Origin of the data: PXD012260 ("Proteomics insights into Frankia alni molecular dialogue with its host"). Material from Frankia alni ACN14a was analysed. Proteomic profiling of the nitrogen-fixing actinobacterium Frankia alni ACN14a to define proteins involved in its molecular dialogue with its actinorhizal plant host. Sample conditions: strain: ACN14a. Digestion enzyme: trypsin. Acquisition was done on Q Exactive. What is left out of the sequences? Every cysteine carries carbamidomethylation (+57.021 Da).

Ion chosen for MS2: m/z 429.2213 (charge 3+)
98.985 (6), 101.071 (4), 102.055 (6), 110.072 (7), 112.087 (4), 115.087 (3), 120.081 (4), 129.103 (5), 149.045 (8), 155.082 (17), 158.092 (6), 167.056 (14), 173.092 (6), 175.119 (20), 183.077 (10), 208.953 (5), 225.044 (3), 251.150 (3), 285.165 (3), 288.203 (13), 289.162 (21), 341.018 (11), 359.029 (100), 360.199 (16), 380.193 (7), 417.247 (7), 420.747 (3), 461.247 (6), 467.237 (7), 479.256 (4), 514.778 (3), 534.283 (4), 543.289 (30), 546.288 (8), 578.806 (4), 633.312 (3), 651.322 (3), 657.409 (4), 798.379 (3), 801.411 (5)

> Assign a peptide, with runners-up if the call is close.
EAGARPSAEELR
Match confidence: near certain

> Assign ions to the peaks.
175.119 y1, 288.203 y2, 417.247 y3, 546.288 y4, 801.411 y7, 479.256 y8²⁺, 514.778 y9²⁺, 543.289 y10²⁺, 578.806 y11²⁺, 158.092 y1-NH3, 534.283 y10-H2O²⁺, 183.077 b2-H2O, 467.237 b5-H2O, 651.322 b7-H2O, 102.055 a1, 173.092 a2, 285.165 GAR internal, 112.087 immonium R-NH3